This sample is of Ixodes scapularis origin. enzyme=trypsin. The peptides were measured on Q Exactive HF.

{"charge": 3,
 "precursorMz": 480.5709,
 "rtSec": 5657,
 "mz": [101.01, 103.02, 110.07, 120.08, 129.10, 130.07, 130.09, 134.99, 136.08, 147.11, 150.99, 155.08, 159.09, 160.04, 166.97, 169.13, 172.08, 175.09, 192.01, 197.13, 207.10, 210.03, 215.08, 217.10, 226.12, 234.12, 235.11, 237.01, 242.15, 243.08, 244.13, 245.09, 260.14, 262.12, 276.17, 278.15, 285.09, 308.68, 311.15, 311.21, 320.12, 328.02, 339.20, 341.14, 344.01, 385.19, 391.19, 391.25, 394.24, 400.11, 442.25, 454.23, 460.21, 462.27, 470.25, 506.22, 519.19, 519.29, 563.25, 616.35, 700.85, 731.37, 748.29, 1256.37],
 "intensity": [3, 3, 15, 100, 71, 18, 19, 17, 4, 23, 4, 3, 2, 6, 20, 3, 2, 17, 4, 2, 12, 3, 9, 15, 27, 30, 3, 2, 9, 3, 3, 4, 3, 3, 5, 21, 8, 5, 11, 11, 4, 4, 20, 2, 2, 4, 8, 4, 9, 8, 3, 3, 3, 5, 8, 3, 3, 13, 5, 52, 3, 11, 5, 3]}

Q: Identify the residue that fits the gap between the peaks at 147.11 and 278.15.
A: A gap of 131.04 fits methionine (M), residue mass 131.04.

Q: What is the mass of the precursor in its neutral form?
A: Mass (neutral) 1438.691 Da, computed as (m/z − 1.00728) × 3.

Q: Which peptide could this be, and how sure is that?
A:
1. NFGDFKDPGALMK (very strong)

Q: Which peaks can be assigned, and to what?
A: 147.11 y1, 278.15 y2, 462.27 y4, 519.29 y5, 616.35 y6, 308.68 y6++, 731.37 y7, 262.12 b2, 129.10 y1-H2O, 130.09 y1-NH3, 260.14 y2-H2O, 245.09 b2-NH3, 234.12 a2, 155.08 internal-PG, 226.12 internal-PGA, 242.15 internal-GAL, 244.13 internal-KD, 276.17 internal-FK, 320.12 internal-FGD, 339.20 internal-PGAL, 341.14 internal-DPGA, 391.19 internal-DFK, 506.22 internal-DFKD, 120.08 imm F

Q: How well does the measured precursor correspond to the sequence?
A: The theoretical value, m/z 480.5711, yields a relative error of -0.4 ppm.

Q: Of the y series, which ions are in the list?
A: y1, y2, y4, y5, y6 and y7.

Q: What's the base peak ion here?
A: mz=120.08; ion=imm F; description=the immonium ion of phenylalanine